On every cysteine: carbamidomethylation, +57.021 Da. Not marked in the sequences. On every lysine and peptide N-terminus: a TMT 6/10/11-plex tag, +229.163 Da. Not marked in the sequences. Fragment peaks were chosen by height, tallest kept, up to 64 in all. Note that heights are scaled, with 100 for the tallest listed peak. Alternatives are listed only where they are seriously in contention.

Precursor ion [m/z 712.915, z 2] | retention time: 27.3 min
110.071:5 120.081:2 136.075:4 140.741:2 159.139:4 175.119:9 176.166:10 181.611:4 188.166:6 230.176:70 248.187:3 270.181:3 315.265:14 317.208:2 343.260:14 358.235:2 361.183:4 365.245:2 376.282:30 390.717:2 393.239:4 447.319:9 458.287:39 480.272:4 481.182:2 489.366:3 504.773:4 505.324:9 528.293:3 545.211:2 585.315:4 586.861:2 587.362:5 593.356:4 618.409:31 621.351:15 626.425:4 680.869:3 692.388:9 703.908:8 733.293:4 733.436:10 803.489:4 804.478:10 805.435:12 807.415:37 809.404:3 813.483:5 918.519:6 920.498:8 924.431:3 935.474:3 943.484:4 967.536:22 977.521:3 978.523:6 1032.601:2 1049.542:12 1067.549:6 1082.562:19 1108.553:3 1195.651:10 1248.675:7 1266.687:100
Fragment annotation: 376.28 y1; 505.32 y2; 618.41 y3; 733.44 y4; 804.48 y5; 967.54 y6; 1082.56 y7; 343.26 b1; 458.29 b2; 621.35 b3; 692.39 b4; 807.42 b5; 920.50 b6; 1049.54 b7; 315.27 a1; 593.36 a3; 703.91 p-H2O(2+); 136.08 imm Y
Suggested sequence: IDYADLEK, probability 0.99
PTMs: only the fixed ones | Calculated monoisotopic mass: 1423.7964 Da | Share of listed intensity explained: 45% | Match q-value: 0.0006 | Protein: Serine hydroxymethyltransferase (glyA, Q8XA55) | Termini: one end was not made by the enzyme

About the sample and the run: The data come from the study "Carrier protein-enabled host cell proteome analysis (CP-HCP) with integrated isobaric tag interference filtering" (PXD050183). Material from Escherichia coli was analysed. The sample: strain: DH5-alpha; material: cell lysate digest; medium: LB broth. The enzyme used for digestion was trypsin. How were the spectra acquired? On Orbitrap Fusion, using HCD.